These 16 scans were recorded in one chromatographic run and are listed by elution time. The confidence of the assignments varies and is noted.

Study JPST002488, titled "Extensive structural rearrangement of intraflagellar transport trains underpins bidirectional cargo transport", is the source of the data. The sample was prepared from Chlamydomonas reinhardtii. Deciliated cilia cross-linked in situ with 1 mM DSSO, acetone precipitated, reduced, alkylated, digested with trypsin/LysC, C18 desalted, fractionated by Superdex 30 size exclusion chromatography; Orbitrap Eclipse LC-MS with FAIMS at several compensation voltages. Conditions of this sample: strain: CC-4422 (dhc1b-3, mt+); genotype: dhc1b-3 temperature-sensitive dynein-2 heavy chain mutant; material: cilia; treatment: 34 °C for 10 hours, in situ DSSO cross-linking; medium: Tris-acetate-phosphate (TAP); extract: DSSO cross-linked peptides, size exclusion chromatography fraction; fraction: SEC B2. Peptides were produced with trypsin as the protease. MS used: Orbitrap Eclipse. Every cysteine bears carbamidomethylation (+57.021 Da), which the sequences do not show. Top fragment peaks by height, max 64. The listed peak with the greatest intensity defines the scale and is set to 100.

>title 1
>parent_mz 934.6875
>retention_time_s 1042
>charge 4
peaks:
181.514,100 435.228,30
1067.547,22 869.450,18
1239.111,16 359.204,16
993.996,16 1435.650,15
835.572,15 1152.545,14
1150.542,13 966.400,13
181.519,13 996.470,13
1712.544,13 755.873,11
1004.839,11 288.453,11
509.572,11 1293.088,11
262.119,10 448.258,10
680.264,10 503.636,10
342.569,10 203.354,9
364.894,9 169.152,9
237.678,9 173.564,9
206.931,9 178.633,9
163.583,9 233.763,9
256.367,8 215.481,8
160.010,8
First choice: FNPGYQPHGASPLGPGGGGTAAPQSMM(+15.99)SPTPPSSAAPSR
How sure: very low
Alternative assignments: FNPGYQPHGASPLGPGGGGTAAPQSM(+15.99)MSPTPPSSAAPSR, very low
Positional isomers that this scan does not fully resolve.
Peaks accounted for (best match): b2 (262.119), y3 (359.204), y9^2 (435.228), y9 (869.450), b22^2 (996.470), y11 (1067.547), b25^2 (1152.545)

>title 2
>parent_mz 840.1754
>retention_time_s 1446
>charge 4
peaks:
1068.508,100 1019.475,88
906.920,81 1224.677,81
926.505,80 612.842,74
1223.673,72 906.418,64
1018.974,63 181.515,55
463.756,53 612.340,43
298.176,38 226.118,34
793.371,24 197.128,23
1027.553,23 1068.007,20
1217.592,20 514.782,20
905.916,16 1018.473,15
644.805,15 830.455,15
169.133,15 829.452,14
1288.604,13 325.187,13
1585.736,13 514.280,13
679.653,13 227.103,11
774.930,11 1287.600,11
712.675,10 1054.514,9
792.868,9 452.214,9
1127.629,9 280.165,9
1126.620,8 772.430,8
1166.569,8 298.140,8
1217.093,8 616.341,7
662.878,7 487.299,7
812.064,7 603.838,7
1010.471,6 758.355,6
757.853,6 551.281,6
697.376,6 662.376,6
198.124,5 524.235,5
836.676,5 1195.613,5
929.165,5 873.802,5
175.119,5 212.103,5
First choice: RKDGIMEQEEAPEAPEPQVPVTPGGVEQALR
How sure: fairly high
Molecular formula: C143H233N41O50S
Precursor mass error: +1.6 ppm
Cleavages seen: 13 of 30
Peaks accounted for: y1 (175.119), internal PGG (212.103), internal PVT-H2O (280.165), internal EAP (298.140), internal PVT (298.176), internal PQV (325.187), internal PEPQ (452.214), y9^2 (463.756), y4 (487.299), y10^2 (514.280), internal PEAPE (524.235), internal PEPQV (551.281), y12^2 (612.340), y5 (616.341), y7 (772.430), b14^2 (792.868), y8 (829.452), y8 iso1 (830.455), b16^2 (905.916), y9 (926.505), b18^2 (1018.473), y10 (1027.553), b19^2 (1068.007), y11 (1126.620), y11 iso1 (1127.629), y12 (1223.673), y12 iso1 (1224.677), b11 (1287.600), b11 iso1 (1288.604)

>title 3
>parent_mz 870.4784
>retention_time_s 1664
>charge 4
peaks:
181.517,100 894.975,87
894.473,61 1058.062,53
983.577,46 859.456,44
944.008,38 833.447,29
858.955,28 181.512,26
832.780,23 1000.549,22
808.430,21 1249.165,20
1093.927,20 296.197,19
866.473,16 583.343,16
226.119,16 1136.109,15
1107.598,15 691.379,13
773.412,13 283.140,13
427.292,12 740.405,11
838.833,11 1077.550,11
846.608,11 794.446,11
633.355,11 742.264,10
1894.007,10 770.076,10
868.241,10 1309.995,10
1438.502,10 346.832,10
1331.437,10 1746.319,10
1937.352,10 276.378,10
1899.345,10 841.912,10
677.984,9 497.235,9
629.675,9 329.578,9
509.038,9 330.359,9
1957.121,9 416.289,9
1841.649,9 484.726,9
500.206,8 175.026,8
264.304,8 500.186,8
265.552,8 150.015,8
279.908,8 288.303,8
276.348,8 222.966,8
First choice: VTLLLKDAEPQGVDLVATAYTDKSRPPPLSQR
How sure: fairly high
Molecular formula: C154H256N42O49
Precursor mass error: +0.4 ppm
Cleavages seen: 13 of 31
Peaks accounted for: internal PQG (283.140), b3-H2O (296.197), b4 (427.292), internal PQGVD (497.235), y10^2 (583.343), y17^3 (629.675), b12^2 (633.355), y12^2 (691.379), b14^2 (740.405), y7 (794.446), y14^2 (808.430), y23^3 (832.780), y15^2 (858.955), y15^2 iso1 (859.456), y16^2 (894.473), y16^2 iso1 (894.975), y17^2 (944.008), b9 (983.577), y18^2 (1000.549), y19^2 (1058.062), y20^2 (1107.598), y21^2 (1136.109)

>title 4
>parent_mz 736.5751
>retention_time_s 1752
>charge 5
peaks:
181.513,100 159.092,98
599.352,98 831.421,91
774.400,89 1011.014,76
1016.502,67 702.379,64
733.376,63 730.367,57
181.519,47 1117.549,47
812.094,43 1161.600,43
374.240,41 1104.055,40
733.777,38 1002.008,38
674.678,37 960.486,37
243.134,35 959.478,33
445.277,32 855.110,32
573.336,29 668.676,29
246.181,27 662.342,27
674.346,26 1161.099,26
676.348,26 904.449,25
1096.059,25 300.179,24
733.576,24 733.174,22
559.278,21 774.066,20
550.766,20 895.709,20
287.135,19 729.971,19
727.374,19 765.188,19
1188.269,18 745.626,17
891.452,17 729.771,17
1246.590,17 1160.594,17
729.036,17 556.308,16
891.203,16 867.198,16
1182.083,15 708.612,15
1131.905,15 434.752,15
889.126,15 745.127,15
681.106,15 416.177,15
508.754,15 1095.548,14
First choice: VADSTHHANAAALKQQYLTWLLETGQEEQAGAVK
How sure: fairly high
Molecular formula: C161H252N46O53
Precursor mass error: -1.3 ppm
Cleavages seen: 15 of 33
Peaks accounted for: W immonium (159.092), internal LE (243.134), y2 (246.181), internal TGQ (287.135), y4 (374.240), internal ETGQ (416.177), y5 (445.277), y10^2 (508.754), y11-NH3^2 (550.766), y6-NH3 (556.308), y11^2 (559.278), y6 (573.336), b19^3 (674.346), b19^3 iso1 (674.678), y7 (702.379), p-NH3^5 (733.174), p-NH3^5 iso1 (733.376), p-NH3^5 iso2 (733.576), p-NH3^5 iso3 (733.777), b21^3 (774.066), y8 (831.421), y9 (959.478), b18^2 (960.486), b19-H2O^2 (1002.008), b19^2 (1011.014), y10 (1016.502), b20-NH3^2 (1095.548), b20-NH3^2 iso1 (1096.059), b20^2 (1104.055), y11 (1117.549), y31^3 (1131.905), b21^2 (1160.594), b21^2 iso1 (1161.099), b21^2 iso2 (1161.600), y12 (1246.590)

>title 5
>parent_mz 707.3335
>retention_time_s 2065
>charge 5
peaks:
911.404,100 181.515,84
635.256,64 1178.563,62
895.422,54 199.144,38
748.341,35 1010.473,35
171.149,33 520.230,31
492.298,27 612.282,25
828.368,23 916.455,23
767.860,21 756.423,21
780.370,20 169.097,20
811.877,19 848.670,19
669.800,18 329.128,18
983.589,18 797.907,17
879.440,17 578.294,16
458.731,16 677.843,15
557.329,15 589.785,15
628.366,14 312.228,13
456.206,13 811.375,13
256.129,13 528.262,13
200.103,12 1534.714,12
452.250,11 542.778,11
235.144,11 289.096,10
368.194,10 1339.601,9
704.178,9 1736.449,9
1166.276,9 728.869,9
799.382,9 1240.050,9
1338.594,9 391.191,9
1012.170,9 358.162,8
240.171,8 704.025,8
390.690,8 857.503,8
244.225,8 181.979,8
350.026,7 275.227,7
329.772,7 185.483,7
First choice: VVLSSAAQCPAAQATCGAPASPVCPAVYLDCQGR
How sure: fairly high
Molecular formula: C147H238N44O49S4
Precursor mass error: -1.6 ppm
Cleavages seen: 16 of 33
Peaks accounted for: internal PA (169.097), a2 (171.149), b2 (199.144), internal AQ (200.103), internal PAS (256.129), internal QC (289.096), b3 (312.228), internal CPA (329.128), internal PAAQ (368.194), internal PASPV (452.250), y7^2 (456.206), y4 (520.230), b6 (557.329), y10^2 (589.785), internal PASPVC (612.282), b7 (628.366), y5 (635.256), y11^2 (669.800), y6 (748.341), b8 (756.423), y13^2 (767.860), y14^2 (811.375), y14^2 iso1 (811.877), y16^2 (895.422), y7 (911.404), b9 (916.455), y8 (1010.473), y10 (1178.563), y11 (1338.594), y11 iso1 (1339.601), y13 (1534.714)

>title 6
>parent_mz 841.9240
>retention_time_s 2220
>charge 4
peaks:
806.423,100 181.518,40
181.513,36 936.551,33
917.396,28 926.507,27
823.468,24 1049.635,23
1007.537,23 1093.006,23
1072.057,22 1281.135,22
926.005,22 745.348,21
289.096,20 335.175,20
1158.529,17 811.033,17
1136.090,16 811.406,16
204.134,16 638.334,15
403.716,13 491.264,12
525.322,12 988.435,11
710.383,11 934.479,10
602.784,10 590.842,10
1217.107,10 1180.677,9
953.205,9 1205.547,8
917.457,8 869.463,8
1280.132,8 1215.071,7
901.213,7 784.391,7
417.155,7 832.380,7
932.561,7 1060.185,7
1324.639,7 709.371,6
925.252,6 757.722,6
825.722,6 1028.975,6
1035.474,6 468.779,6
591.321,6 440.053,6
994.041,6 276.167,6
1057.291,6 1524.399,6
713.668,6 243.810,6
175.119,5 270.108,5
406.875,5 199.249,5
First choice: KPAIDGQLIIMGAGDKELYEQCQPAFGVMGK
How sure: high
Molecular formula: C148H238N38O45S3
Precursor mass error: +0.1 ppm
Cleavages seen: 18 of 30
Peaks accounted for: y2 (204.134), internal QC (289.096), y3 (335.175), y8^2 (403.716), internal QCQ (417.155), b9^2 (468.779), y5 (491.264), b10^2 (525.322), b11^2 (590.842), y6 (638.334), y7 (709.371), b7 (710.383), b21^3 (757.722), y8 (806.423), b8 (823.468), b17^2 (869.463), y9-NH3 (917.457), b18^2 (926.005), b18^2 iso1 (926.507), y9 (934.479), b9 (936.551), b19^2 (1007.537), y18^2 (1028.975), b10 (1049.635), b20^2 (1072.057), y20^2 (1093.006), b21^2 (1136.090), y21^2 (1158.529), b11 (1180.677), y11-NH3 (1205.547), y22^2 (1215.071), b23^2 (1280.132)

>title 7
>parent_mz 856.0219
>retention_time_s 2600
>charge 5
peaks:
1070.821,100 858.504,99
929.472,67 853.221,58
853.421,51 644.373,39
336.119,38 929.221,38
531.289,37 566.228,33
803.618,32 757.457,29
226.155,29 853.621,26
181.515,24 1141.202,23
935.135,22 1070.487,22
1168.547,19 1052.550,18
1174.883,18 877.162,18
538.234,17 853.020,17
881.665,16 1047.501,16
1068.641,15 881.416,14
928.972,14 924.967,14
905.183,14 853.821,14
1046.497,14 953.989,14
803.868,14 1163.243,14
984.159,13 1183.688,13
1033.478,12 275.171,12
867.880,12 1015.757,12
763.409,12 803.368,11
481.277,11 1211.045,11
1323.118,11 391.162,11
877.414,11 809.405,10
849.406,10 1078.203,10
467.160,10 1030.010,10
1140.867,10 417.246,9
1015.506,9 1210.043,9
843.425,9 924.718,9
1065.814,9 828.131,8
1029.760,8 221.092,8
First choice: YGDMVPKPSAPNAFFGSSDDRPEYHQTVNPLTLLNAAGAK
How sure: fairly high
Molecular formula: C190H287N51O60S
Precursor mass error: +0.8 ppm
Cleavages seen: 12 of 39
Peaks accounted for: b2 (221.092), y3 (275.171), b3 (336.119), y5 (417.246), b4 (467.160), internal PKPSA (481.277), y6 (531.289), a5 (538.234), b5 (566.228), y7 (644.373), y8 (757.457), b15-NH3^2 (803.368), b15-NH3^2 iso1 (803.868), y9 (858.504), b10 (1046.497), b10 iso1 (1047.501), y11 (1068.641)

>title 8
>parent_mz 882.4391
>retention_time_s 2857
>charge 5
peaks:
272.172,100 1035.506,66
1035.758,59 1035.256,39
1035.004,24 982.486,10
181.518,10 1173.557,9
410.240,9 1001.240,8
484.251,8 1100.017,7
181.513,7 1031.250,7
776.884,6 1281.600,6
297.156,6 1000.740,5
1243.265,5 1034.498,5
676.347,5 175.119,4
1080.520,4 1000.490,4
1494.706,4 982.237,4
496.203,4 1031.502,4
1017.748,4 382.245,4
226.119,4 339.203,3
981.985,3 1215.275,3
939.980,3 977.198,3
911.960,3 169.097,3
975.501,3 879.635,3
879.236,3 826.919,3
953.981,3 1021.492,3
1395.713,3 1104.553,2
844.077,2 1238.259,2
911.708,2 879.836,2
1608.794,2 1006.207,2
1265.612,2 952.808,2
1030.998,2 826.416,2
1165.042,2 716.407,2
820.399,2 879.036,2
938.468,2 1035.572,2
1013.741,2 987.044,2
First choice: APQLPNADVDVGYRVWGNDMFLALNVSNPRPPHPADPDPR
How sure: fairly high
Molecular formula: C196H295N57O58S
Precursor mass error: -0.4 ppm
Cleavages seen: 15 of 39
Peaks accounted for: b2 (169.097), y1 (175.119), y2 (272.172), b3 (297.156), internal PQL (339.203), a4 (382.245), b4 (410.240), y4 (484.251), internal PADPD (496.203), y12^2 (676.347), y14^2 (776.884), y15^2 (826.416), y15^2 iso1 (826.919), p-NH3^5 (879.036), p-NH3^5 iso1 (879.236), y17^2 (939.980), y18^2 (975.501), b10 (1021.492), b19^2 (1034.498), y10-H2O (1080.520), b20^2 (1100.017), b21-NH3^2 (1165.042), b21^2 (1173.557), b23^2 (1265.612)

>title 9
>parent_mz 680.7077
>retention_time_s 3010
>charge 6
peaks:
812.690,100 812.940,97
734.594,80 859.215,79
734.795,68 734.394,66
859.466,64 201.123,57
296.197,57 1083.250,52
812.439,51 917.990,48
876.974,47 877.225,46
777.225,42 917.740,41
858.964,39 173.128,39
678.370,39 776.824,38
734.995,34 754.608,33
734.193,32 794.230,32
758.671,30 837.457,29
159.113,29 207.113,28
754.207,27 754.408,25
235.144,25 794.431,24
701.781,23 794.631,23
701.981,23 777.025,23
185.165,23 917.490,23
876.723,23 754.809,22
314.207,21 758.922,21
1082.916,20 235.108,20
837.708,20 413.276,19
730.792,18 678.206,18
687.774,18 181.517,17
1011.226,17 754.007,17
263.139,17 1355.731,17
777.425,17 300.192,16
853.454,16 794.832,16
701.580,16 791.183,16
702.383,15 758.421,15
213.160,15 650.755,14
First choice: ISLVYASVSESDIILKDKLDALAAAHPAQLSVHYVVDK
How sure: fairly high
Molecular formula: C185H300N46O57
Precursor mass error: +0.9 ppm
Cleavages seen: 9 of 37
Peaks accounted for: a2 (173.128), b2 (201.123), b3-H2O (296.197), internal SLV (300.192), b3 (314.207), b4 (413.276), y12^2 (678.370), b21^3 (754.408), y16^2 (853.454), y7 (859.466), b17^2 (917.490), b17^2 iso1 (917.990), y30^3 (1082.916), y30^3 iso1 (1083.250), y12 (1355.731)

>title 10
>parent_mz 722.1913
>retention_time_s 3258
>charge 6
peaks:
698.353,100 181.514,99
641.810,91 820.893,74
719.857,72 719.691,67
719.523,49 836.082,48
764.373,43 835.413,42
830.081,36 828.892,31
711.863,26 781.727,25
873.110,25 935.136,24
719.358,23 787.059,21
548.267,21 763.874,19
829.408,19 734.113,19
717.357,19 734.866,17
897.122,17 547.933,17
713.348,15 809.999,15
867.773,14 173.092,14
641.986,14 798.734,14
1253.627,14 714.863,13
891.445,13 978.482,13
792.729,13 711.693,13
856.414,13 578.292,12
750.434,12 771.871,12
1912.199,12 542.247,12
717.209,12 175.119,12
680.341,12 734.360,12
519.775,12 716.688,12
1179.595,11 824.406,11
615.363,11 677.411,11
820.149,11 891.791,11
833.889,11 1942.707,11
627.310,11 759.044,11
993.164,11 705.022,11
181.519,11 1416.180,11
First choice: ATLADHEQM(+15.99)LGGKDPLMVHTLTQLANMLEDRAEGEALHR
How sure: low
Alternative assignments: ATLADHEQMLGGKDPLM(+15.99)VHTLTQLANMLEDRAEGEALHR, low
Positional isomers that this scan does not fully resolve.
Peaks accounted for (best match): b2 (173.092), y1 (175.119), y9^2 (519.775), y11^2 (641.810), b18^3 (641.986), y12^2 (698.353), p-NH3^6 (719.358), p-NH3^6 iso1 (719.523), p-NH3^6 iso2 (719.691), p-NH3^6 iso3 (719.857), b21^3 (759.044), y13^2 (763.874), b22^3 (792.729), y14^2 (820.893), b23^3 (835.413), y15^2 (856.414), b24^3 (873.110), b27^3 (978.482)

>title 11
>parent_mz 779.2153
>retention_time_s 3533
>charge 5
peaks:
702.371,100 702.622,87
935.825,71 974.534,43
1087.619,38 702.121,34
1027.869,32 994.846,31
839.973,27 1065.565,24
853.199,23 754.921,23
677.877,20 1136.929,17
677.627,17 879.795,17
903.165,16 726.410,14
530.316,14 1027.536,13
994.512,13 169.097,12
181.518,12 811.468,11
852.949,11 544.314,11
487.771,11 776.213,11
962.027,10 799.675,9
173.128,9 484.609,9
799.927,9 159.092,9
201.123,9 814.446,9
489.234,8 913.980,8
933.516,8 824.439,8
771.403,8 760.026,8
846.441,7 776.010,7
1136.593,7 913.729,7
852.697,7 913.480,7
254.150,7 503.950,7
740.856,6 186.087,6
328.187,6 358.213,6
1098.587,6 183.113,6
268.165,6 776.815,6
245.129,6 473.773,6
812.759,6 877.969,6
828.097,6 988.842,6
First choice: LSANVDVLVENFRPGVMEGWGLGPAHLRPDLIYTR
How sure: fairly high
Molecular formula: C176H275N49O49S
Precursor mass error: +3.8 ppm
Cleavages seen: 10 of 34
Peaks accounted for: W immonium (159.092), a2 (173.128), b2-H2O (183.113), b2 (201.123), b3-H2O (254.150), y12^3 (484.609), y11^2 (677.877), y12^2 (726.410), y13^2 (754.921), y14^2 (811.468), y15^2 (839.973), y24^3 (913.480), y26^3 (994.512), y26^3 iso1 (994.846), y27^3 (1027.536), y27^3 iso1 (1027.869), y30^3 (1136.593), y30^3 iso1 (1136.929)

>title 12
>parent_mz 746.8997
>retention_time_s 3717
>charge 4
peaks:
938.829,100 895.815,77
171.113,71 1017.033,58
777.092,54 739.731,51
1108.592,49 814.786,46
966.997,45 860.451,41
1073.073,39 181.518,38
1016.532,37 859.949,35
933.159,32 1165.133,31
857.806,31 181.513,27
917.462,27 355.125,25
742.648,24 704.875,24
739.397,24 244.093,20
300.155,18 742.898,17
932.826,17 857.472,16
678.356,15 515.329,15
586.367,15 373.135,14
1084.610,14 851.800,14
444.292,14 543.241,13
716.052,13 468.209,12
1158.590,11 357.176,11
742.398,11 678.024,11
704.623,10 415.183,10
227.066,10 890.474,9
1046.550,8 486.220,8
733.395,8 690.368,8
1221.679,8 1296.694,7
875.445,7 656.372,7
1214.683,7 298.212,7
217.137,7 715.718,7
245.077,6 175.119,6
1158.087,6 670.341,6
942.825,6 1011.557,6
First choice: GLEDQLLALVVDHERPDLQEQAAGLVR
How sure: high
Molecular formula: C129H214N38O43
Precursor mass error: -1.0 ppm
Cleavages seen: 17 of 26
Peaks accounted for: b2 (171.113), y1 (175.119), internal ED-H2O (227.066), internal DQ (244.093), internal ED (245.077), internal LLA (298.212), b3 (300.155), internal EDQ-H2O (355.125), internal DQL (357.176), internal EDQ (373.135), b4 (415.183), y4 (444.292), internal LEDQ (486.220), y5 (515.329), b5 (543.241), y6 (586.367), y18^3 (678.024), y18^3 iso1 (678.356), y19^3 (715.718), y19^3 iso1 (716.052), y20^3 (739.397), y20^3 iso1 (739.731), p-H2O^4 (742.398), p-NH3^4 (742.648), p-NH3^4 iso1 (742.898), y21^3 (777.092), y22^3 (814.786), y23^3 (857.472), y23^3 iso1 (857.806), y15^2 (859.949), y15^2 iso1 (860.451), y24^3 (895.815), y16^2 (917.462), y25^3 (938.829), y17^2 (966.997), y18^2 (1016.532), y18^2 iso1 (1017.033), y19^2 (1073.073), y10 (1084.610), y20^2 (1108.592), y21^2 (1165.133), y22^2 (1221.679), y12 (1296.694)

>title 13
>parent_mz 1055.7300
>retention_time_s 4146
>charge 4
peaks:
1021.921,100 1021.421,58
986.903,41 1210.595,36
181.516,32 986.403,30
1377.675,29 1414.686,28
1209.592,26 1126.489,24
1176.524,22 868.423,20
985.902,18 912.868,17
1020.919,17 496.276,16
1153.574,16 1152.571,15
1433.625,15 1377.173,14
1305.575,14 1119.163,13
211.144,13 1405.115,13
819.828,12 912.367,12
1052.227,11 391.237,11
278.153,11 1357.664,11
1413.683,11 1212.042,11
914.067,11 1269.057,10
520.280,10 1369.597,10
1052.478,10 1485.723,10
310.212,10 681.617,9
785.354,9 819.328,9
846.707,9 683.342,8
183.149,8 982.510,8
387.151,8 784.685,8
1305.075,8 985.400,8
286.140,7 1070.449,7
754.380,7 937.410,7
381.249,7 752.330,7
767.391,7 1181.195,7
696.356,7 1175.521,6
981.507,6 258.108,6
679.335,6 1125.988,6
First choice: MDQMQHSEGRGDTYWFAPIVADAEAGFGGNLNAYELMK
How sure: fairly high
Molecular formula: C185H271N49O59S3
Precursor mass error: +0.8 ppm
Cleavages seen: 14 of 37
Peaks accounted for: y2 (278.153), y3 (391.237), y4 (520.280), y5 (683.342), y6 (754.380), y7 (868.423), y8 (981.507), b16^2 (985.400), b17^2 (1020.919), b19^2 (1125.988), y10 (1152.571), y10 iso1 (1153.574), b20^2 (1175.521), y11 (1209.592), y11 iso1 (1210.595), y13 (1413.683)

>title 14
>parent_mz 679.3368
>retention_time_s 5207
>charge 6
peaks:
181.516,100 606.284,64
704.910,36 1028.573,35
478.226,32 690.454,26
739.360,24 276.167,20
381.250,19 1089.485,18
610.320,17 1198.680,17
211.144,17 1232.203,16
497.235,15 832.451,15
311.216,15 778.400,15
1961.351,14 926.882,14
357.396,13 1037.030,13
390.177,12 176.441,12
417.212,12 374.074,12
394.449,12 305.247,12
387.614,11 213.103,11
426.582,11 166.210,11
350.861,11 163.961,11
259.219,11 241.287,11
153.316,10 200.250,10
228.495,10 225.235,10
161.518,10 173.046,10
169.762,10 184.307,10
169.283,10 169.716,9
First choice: AADPAALEFADFEPEPNTGGAEYGLEPLVAPVLLQSDTR
How sure: fairly high
Molecular formula: C182H276N44O62
Precursor mass error: -0.6 ppm
Cleavages seen: 10 of 38
Peaks accounted for: y2 (276.167), internal PLVA (381.250), y4 (478.226), b6 (497.235), y5 (606.284), b7 (610.320), y13^2 (704.910), b8 (739.360), y7 (832.451), y9 (1028.573), y11 (1198.680)

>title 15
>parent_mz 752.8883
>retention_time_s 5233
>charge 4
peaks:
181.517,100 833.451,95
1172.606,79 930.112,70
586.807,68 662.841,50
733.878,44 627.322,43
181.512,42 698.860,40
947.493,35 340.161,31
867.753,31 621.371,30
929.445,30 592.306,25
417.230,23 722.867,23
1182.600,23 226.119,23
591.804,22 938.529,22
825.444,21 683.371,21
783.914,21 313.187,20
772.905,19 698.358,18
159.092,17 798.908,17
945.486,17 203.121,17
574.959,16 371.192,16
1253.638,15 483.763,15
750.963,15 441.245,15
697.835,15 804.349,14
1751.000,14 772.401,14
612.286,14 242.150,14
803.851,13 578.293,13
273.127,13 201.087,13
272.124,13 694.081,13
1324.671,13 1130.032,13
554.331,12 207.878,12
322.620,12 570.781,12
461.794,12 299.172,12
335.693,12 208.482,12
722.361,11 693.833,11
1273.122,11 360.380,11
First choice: AALGQLEAALEDAAAAVAAEPQNPDYLVAR
How sure: fairly high
Molecular formula: C131H210N36O45
Precursor mass error: -0.3 ppm
Cleavages seen: 14 of 29
Peaks accounted for: internal ALG (242.150), internal EAA (272.124), internal LGQ (299.172), b4 (313.187), internal PQN (340.161), internal QLE (371.192), y7^2 (417.230), b5 (441.245), b6 (554.331), y10-NH3^2 (578.293), y10^2 (586.807), y5 (621.371), b7 (683.371), y13^2 (722.361), y15-NH3^2 (798.908), b9 (825.444), y7 (833.451), b10 (938.529), y8 (947.493), y10 (1172.606), b12 (1182.600), b13 (1253.638), b14 (1324.671)

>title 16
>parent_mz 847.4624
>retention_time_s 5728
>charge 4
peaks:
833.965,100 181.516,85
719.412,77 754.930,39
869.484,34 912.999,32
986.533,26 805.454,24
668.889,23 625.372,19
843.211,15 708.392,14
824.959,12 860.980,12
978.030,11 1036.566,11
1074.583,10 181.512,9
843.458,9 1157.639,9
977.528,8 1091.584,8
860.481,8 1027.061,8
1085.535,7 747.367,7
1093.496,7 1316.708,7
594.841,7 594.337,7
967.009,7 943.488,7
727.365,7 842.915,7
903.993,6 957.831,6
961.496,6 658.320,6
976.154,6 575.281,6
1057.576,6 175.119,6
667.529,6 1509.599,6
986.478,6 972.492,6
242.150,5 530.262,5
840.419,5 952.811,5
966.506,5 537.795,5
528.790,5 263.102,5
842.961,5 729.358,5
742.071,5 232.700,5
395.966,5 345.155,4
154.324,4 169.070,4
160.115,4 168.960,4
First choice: FDLQATALTLLEVFSAGTATSPAGALPRPTLTR
How sure: high
Molecular formula: C152H248N40O47
Precursor mass error: -1.2 ppm
Cleavages seen: 16 of 32
Peaks accounted for: y1 (175.119), internal LQ (242.150), b2 (263.102), b5 (575.281), y12^2 (625.372), b6-H2O (658.320), y13^2 (668.889), y14^2 (719.412), b7-H2O (729.358), b7 (747.367), y15^2 (754.930), y16^2 (805.454), y17-H2O^2 (824.959), y17^2 (833.965), p-H2O^4 (842.961), p-NH3^4 (843.211), p-NH3^4 iso1 (843.458), y18-H2O^2 (860.481), y18-H2O^2 iso1 (860.980), y18^2 (869.484), y19-H2O^2 (903.993), y19^2 (912.999), b9-H2O (943.488), b9 (961.496), y20-H2O^2 (977.528), y20-H2O^2 iso1 (978.030), y20^2 (986.533), y21-H2O^2 (1027.061), b10 (1074.583), y22-H2O^2 (1091.584), b12 (1316.708)